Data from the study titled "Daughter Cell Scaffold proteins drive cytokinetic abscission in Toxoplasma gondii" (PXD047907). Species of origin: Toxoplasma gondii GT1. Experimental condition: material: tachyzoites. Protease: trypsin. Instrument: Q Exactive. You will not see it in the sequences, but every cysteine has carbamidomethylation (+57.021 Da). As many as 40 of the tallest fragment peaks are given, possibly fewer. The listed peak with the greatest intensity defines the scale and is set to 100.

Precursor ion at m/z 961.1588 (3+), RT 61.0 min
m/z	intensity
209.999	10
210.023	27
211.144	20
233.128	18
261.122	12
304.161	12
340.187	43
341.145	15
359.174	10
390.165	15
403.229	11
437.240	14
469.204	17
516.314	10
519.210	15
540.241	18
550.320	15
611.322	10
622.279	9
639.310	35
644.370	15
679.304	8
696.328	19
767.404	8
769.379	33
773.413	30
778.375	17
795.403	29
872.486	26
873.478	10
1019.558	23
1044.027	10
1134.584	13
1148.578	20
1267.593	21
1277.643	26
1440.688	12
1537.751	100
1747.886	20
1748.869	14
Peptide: GVPNEQAVPLEPIPYEEFVEQLVER
Probability: 0.99
Formula: C131H201N31O42; Calculated mass: 2880.4545 Da; Precursor error: +0.0 ppm; Backbone bonds with an ion: 14 of 24; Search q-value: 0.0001; Organism: Toxoplasma gondii; Neutral mass: 2880.455 Da; Order taken from the database: G1-A7, P9-E11, P12-I13, E24-R25
Ions assigned:
ion	m/z
y2	304.161
y3	403.229
y4	516.314
y5	644.370
y6	773.413
y7	872.486
y8	1019.558
y9	1148.578
y10	1277.643
y10^2	639.310
y11	1440.688
y12	1537.751
y12^2	769.379
y14	1747.886
y17^2	1044.027
b7	696.328
b8	795.403
b11	1134.584
b7-17	679.304
b8-17	778.375
a8	767.404
internal PL	211.144
internal PY-28	233.128
internal PY	261.122
internal PLE	340.187
internal PNE	341.145
internal PYE	390.165
internal PLEP	437.240
internal PNEQ	469.204
internal PYEE	519.210
internal PNEQA	540.241
internal PLEPI	550.320